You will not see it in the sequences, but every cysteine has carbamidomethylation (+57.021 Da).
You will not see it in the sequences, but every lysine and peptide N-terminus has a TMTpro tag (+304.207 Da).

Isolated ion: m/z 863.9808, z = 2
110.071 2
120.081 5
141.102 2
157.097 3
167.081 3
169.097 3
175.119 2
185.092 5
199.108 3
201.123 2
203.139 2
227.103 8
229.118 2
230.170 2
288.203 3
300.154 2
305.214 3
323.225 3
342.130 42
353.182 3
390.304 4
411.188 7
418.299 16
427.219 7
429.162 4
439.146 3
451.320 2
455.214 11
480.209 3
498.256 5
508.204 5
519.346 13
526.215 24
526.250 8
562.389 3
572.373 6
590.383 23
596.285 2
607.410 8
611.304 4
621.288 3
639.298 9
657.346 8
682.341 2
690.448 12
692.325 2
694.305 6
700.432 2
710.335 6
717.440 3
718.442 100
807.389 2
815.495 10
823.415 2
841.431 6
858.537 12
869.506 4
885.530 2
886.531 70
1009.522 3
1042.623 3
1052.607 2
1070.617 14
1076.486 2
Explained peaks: y2 +AL at 203.139, y6 at 657.346, y8 +PS at 841.431, y10 +PA at 1009.522, b1 +L at 418.299, b2 +T at 519.346, b3 +A at 590.383, b4 +Q at 718.442, b5 +P at 815.495, b6 +A at 886.531, b8 +PS at 1070.617, y8-H2O at 823.415, b3-H2O at 572.373, b4-H2O at 700.432, b6-NH3 at 869.506, b8-H2O at 1052.607, a1 at 390.304, a3 at 562.389, a4 at 690.448, a6 at 858.537, a8 at 1042.623, internal-PA-CO at 141.102, internal-PS-CO at 157.097, internal-PS-H2O at 167.081, internal-PA at 169.097, internal-PS at 185.092, internal-PE-CO at 199.108, internal-DL-CO at 201.123, internal-PE at 227.103, internal-DL at 229.118, internal-DLA at 300.154, internal-PED at 342.130, internal-PAPS at 353.182, internal-PSPE at 411.188, internal-SPED at 429.162, internal-PEDL at 455.214, internal-PSPED at 526.215, internal-PEDLA at 526.250, internal-PSPEDL at 639.298, cleaved tag at 305.214
Sequences that fit:
* LTAQPAPSPEDLAL | 0.99
Mods: only the fixed ones; Monoisotopic mass: 1725.9474 Da; Error: -0.2 ppm; Matched intensity: 85%; Cleavages seen: 8 of 13; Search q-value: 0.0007; Observed mass: 1725.947 Da; Specificity: one end was not made by the enzyme; Order taken from the database: P7-S8, P9-L12, A13-L14

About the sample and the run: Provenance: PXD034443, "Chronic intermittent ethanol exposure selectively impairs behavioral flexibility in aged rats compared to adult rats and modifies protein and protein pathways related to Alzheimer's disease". The sample analysed here came from Rattus norvegicus. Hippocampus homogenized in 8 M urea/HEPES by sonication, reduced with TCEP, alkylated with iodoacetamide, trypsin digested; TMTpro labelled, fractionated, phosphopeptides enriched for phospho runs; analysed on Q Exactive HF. Sample details: material: hippocampus; time: aged (70 weeks old at start); tmt mix: ethanol gavage and water gavage rats; fraction: 20. Proteins were proteolysed with trypsin. Acquisition instrument: Q Exactive HF.